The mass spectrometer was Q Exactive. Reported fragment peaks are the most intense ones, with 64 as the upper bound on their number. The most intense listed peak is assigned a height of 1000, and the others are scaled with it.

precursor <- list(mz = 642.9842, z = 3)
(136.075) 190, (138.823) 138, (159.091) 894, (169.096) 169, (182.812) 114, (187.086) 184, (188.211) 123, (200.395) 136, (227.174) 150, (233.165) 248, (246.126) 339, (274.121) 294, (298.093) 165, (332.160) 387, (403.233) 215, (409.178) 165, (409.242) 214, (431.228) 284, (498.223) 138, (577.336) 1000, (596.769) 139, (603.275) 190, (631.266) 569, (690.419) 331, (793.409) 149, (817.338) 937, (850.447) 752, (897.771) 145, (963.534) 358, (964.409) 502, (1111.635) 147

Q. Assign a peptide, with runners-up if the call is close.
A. HC(cam)YGLWFIC(cam)LPAYVK
Confidence: 0.99

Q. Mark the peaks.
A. {"Y immonium": 136.08, "W immonium": 159.09, "int(PA)": 169.10, "int(IC(cam)-CO)": 246.13, "int(IC(cam))": 274.12, "b2": 298.09, "int(PAY)": 332.16, "b6 2+": 409.18, "y3": 409.24, "int(PAYV)": 431.23, "y5": 577.34, "a5": 603.28, "b5": 631.27, "y6": 690.42, "b6": 817.34, "y7": 850.45, "y8": 963.53, "b7": 964.41}

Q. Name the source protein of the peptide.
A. C-myc promoter-binding protein (DENND4A, Q7Z401), residues 767 to 781.

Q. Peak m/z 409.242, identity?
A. m/z: 409.242 | Ion: y3 | Description: the last 3 residues (YVK), charge 1+